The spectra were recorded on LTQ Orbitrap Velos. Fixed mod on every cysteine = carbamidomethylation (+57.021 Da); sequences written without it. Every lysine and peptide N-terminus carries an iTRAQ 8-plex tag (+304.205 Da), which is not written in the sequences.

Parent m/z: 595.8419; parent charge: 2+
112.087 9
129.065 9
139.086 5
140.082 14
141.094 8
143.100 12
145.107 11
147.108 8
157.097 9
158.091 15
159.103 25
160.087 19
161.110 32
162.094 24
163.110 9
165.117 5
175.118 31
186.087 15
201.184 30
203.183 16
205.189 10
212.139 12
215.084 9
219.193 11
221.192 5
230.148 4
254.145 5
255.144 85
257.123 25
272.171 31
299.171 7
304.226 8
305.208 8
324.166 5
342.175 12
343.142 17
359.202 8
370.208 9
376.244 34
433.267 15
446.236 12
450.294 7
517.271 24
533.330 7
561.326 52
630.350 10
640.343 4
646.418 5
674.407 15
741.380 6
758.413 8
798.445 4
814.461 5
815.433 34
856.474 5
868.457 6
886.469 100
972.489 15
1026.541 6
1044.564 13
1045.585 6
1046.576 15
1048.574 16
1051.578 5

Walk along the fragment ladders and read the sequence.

Precursor neutral mass is 1189.669 Da (m/z 595.8419, charge state 2+).

y ladder from the C-terminus, baseline water + proton = 19.018:
y1 175.118: +156.100 = R
y2 272.171: +97.053 = P
y3 359.202: +87.031 = S
y4 446.236: +87.034 = S
y5 517.271: +71.035 = A
y6 630.350: +113.079 = L/I
y7 758.413: +128.063 = Q
y8 815.433: +57.020 = G
Remainder from the last y ion to MH+: 375.24 = A with the terminal +304.21

b series (read from the N-terminus; start 1.007, a proton):
b1 376.244: +375.237 = A with the terminal +304.21
b2 433.267: +57.023 = G
b3 561.326: +128.059 = Q
b4 674.407: +113.081 = L/I

Answer: the peptide is AGQIASSPR, with calculated mass 1189.672 Da. The ladders do not distinguish L from I.

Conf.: high
Identified fragments:
112.087  imm. R-NH3
158.091  y1-NH3+
175.118  y1+
186.087  int. GQ
255.144  y2-NH3+
272.171  y2+
299.171  int. GQI
305.208  whole tag
342.175  y3-NH3+
359.202  y3+
370.208  int. GQIA
376.244  b1+
433.267  b2+
446.236  y4+
517.271  y5+
533.330  a3+
561.326  b3+
630.350  y6+
646.418  a4+
674.407  b4+
741.380  y7-NH3+
758.413  y7+
814.461  b6-H2O+
815.433  y8+